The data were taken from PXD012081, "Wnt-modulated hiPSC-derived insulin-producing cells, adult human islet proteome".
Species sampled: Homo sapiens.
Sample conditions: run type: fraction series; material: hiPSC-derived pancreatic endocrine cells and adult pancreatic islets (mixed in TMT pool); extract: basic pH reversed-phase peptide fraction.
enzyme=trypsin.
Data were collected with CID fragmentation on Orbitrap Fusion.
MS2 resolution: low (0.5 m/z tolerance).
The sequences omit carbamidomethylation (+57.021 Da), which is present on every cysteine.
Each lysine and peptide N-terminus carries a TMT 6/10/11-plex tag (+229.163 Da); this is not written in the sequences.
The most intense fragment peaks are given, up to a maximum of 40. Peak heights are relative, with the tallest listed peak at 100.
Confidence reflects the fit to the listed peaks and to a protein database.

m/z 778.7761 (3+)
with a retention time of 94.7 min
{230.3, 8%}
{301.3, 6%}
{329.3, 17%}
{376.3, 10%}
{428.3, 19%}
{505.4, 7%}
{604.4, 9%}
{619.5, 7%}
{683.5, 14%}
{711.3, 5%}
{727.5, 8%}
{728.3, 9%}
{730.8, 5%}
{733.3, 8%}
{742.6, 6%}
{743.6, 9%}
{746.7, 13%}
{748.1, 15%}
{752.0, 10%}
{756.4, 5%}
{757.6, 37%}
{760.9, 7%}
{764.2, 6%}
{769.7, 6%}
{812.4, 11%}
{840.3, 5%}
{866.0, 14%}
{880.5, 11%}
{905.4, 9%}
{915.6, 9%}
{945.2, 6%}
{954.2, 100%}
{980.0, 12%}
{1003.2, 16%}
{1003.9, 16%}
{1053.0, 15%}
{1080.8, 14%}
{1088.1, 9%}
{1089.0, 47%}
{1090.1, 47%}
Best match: VVPGEEEQKFEVEK
Estimated probability: 99%
Modified residues: only the fixed ones; Elemental formula: C97[13C]12H175N20[15N]3O32; Calculated monoisotopic mass: 2333.3087 Da; Precursor mass error: -1.0 ppm; Bonds covered: 12 of 13; Protein: Tissue-type plasminogen activator (PLAT, P00750); Location: 378-391; Taxon: Homo sapiens; Measured neutral mass: 2333.306 Da; Residues whose order the peaks leave open: G4-E5
Labelled peaks:
376.3 y1
505.4 y2
604.4 y3
733.3 y4
880.5 y5
619.5 y6^2+
683.5 y7^2+
748.1 y8^2+
905.4 y11^2+
954.2 y12^2+
1003.9 y13^2+
329.3 b1
428.3 b2
711.3 b5
728.3 b9^2+
866.0 b11^2+
915.6 b12^2+
980.0 b13^2+
945.2 y12-H2O^2+
301.3 a1
812.4 y9^2+ or a6